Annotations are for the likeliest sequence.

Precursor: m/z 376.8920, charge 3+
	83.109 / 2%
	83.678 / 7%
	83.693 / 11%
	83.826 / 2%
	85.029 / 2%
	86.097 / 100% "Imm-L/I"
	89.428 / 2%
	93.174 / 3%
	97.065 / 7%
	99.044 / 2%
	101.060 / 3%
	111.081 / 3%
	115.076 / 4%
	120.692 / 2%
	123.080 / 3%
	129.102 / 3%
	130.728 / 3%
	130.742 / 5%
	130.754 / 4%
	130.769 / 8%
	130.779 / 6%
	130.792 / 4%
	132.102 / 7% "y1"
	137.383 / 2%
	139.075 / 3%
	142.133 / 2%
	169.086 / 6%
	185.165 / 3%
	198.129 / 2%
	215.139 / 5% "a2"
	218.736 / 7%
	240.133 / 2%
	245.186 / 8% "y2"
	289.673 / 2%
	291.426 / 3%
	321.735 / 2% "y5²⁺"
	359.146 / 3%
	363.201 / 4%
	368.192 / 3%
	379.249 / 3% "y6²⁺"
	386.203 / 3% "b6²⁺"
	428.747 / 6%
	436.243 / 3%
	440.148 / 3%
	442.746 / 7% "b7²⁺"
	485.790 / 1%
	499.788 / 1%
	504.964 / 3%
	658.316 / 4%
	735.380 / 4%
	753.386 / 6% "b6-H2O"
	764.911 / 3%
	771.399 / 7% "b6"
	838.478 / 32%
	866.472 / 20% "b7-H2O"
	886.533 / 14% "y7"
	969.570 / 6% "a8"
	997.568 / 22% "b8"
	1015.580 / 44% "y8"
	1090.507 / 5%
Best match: IEEDRKLLI - 99%
Modified residues: none
Calculated mass: 1127.6550 Da
Precursor error: -0.8 ppm
Bond coverage: 7 of 8
Neutral mass: 1127.654 Da
Stretches of unproven order: R5-K6

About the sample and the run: Organism(s): Homo sapiens. Conditions of this sample: material: lung tumor tissue; clinical group: non-small cell lung carcinoma; extract: MHC class I immunoprecipitation (W6/32), eluted peptides. Protease digestion: not performed. Data acquired on orbitrap.